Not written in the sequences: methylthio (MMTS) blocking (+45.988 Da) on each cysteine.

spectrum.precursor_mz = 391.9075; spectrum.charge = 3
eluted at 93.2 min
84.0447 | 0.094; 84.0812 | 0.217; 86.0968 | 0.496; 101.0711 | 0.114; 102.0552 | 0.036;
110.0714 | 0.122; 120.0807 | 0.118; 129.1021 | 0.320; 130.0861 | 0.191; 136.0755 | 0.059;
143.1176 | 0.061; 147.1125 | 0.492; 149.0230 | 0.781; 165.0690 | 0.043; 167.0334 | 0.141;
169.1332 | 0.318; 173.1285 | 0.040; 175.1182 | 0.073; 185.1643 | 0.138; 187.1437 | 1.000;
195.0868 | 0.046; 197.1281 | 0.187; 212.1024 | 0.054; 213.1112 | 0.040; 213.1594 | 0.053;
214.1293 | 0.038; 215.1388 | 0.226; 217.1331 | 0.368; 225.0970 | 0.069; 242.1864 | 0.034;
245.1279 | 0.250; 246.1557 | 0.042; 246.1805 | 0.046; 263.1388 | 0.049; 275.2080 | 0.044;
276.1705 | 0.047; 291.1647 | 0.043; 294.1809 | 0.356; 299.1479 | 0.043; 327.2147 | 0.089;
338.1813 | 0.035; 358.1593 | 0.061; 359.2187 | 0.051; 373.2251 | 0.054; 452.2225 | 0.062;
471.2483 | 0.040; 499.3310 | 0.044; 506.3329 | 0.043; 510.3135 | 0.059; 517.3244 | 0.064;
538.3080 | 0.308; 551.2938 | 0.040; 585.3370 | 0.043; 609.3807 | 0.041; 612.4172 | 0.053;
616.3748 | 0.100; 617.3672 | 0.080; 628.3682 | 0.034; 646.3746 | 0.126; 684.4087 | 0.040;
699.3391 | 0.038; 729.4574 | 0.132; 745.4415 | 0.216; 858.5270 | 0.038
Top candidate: TLTLVEELKK 0.99
Chemical formula: C53H96N12O17; Calculated monoisotopic mass: 1172.7016 Da; Mass error: -0.8 ppm; Cleavages seen: 6 of 9; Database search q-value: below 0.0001; Species: Saccharomyces cerevisiae; Residues whose order the peaks leave open: T1-L2, E6-L8
Fragment ions: [(84.0447, "immonium E-H2O"), (84.0812, "immonium K-NH3"), (86.0968, "immonium L/I"), (102.0552, "immonium E"), (129.1021, "y1-H2O+"), (130.0861, "y1-NH3+"), (147.1125, "y1+"), (187.1437, "a2+"), (197.1281, "b2-H2O+"), (215.1388, "b2+"), (275.2080, "y2+"), (358.1593, "int VEE"), (373.2251, "y6++"), (628.3682, "y5-H2O+"), (646.3746, "y5+"), (745.4415, "y6+"), (858.5270, "y7+")]

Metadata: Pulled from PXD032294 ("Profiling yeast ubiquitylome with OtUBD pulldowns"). The sample was prepared from Saccharomyces cerevisiae. Recorded for this sample: material: whole cell lysate, affinity pulldown eluate; medium: YPD; time: mid-exponential phase. Protease: trypsin. MS instrument: Q Exactive.